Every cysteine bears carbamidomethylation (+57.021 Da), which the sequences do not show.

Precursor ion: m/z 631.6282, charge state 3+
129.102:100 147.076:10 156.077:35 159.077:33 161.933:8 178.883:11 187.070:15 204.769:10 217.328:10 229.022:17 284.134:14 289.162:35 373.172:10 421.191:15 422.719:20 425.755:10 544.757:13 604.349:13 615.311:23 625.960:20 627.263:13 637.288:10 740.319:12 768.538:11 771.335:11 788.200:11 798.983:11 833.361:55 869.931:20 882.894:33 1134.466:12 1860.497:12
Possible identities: {"KVGEEFDEDNRGLDNR": 0.90}
PTMs: none
Formula: C77H121N25O31
Monoisotopic mass: 1891.8660 Da
Error: -1.7 ppm
Explained intensity: 30%
Backbone bonds with an ion: 6 of 15
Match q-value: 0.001
Observed mass: 1891.863 Da
Order not fixed by the main ion series: G3-E4, E5-D7, E8-D9, N10-D14, N15-R16
Assignments: y2 (289.16), y7++ (422.72), y9++ (544.76), y12++ (740.32), y14++ (833.36), y15++ (882.89), precursor-NH3+++ (625.96)

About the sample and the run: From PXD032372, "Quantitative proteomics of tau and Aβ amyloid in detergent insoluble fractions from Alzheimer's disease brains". Taxon: Homo sapiens. Proteins were cut into peptides with Lys-N. These are HCD spectra acquired on Orbitrap Eclipse.